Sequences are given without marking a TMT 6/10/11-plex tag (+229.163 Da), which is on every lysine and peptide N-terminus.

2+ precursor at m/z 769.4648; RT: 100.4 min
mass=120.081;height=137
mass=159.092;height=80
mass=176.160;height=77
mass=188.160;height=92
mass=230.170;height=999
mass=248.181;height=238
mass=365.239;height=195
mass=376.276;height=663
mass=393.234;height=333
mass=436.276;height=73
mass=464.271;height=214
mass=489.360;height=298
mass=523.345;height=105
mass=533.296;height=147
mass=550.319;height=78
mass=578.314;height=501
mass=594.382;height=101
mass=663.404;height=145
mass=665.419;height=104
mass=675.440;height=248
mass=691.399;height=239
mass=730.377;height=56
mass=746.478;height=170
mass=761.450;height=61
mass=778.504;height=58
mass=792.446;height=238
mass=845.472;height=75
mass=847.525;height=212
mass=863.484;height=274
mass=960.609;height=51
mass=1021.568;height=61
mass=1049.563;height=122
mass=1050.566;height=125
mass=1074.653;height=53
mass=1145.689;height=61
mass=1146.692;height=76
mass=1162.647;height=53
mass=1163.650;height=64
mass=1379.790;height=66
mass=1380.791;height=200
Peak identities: 230.17 is cleaved tag, 376.28 is y1, 578.31 is b3, 393.23 is b1, 489.36 is y2, 863.48 is b6, 675.44 is y3, 691.40 is b4, 792.45 is b5, 464.27 is b2, 847.53 is y5, 365.24 is a1, 746.48 is y4, 663.40 is a4, 1050.57 is b7 iso1, 1049.56 is b7, 159.09 is immonium W, 550.32 is a3, 1146.69 is y8 iso1, 845.47 is b6-H2O, 436.28 is a2, 1163.65 is b8 iso1, 1021.57 is a7, 1145.69 is y8, 1162.65 is b8, 1074.65 is y7, 960.61 is y6
Candidate: YANITAWIK
Estimated probability: 99%
Close rivals: nothing close
Elemental formula: C68[13C]8H118N14[15N]2O17
Calculated monoisotopic mass: 1536.9070 Da
Precursor mass error: +5.2 ppm
Cleavages seen: 8 of 8
Neutral mass: 1536.915 Da
Residues the ladder does not order: none

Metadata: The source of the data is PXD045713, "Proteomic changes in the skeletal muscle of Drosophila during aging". The material is from Drosophila melanogaster. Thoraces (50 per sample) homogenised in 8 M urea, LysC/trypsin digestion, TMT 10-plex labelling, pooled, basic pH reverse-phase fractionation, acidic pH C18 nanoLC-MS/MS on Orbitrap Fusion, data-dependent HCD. Sample conditions: run type: fraction series; strain: w1118; material: thorax (skeletal muscle), male; mixed conditions: age 1 week and 8 weeks; fraction: 15. Proteolysis: trypsin. Precursors were fragmented using HCD; instrument: Orbitrap Fusion.